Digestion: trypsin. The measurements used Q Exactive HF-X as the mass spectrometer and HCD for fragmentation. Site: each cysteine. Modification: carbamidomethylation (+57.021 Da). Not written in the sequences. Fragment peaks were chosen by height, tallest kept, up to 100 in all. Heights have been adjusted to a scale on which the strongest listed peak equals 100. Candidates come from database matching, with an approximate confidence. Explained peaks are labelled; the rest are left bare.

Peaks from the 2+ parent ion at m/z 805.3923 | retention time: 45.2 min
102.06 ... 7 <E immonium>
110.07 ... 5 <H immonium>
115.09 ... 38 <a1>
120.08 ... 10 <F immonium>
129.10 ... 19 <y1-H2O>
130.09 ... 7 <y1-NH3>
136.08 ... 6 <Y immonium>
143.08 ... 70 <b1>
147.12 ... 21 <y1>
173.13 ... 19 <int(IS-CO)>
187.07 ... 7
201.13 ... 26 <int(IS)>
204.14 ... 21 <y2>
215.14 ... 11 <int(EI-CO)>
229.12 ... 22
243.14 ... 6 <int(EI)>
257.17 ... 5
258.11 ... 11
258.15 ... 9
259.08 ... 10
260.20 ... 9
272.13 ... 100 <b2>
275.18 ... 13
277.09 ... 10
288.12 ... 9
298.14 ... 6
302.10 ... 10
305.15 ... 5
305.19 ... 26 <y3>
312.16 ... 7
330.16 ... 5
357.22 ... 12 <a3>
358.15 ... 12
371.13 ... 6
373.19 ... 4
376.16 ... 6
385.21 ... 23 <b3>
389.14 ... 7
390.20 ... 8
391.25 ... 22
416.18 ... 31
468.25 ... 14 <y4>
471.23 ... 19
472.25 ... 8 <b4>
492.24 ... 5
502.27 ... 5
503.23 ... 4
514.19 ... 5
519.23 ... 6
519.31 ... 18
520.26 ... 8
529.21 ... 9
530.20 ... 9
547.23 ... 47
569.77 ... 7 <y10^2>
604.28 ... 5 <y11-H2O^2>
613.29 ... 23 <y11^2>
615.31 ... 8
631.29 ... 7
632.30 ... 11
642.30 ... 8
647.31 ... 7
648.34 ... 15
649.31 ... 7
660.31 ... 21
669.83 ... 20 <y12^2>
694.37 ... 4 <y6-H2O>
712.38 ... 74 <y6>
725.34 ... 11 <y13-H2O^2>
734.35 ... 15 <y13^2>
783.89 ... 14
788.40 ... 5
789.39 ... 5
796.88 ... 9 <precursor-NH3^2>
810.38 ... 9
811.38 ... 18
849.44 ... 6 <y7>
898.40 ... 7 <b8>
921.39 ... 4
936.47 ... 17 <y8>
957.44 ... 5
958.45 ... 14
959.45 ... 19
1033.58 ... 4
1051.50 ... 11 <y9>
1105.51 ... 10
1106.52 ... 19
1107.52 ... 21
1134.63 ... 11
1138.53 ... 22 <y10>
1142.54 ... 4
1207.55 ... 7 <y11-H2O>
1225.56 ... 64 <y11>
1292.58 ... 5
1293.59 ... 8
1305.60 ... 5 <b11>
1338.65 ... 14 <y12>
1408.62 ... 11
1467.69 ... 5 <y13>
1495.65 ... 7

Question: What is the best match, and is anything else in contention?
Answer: (carb)-VEISSDSHPFYTGK, 0.85

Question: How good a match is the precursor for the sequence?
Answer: The calculated m/z equals 805.3783; accordingly, the error equals +17.4 ppm.

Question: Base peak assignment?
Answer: m/z 272.13 is due to b2, that is, the first 2 residues (VE), charge 1+.

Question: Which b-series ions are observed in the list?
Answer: b1, b2, b3, b4, b8 and b11.

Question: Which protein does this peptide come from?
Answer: Large ribosomal subunit protein bL31B (rpmE2, A0A1D2LJ72, Brochothrix thermosphacta), residues 48 to 61.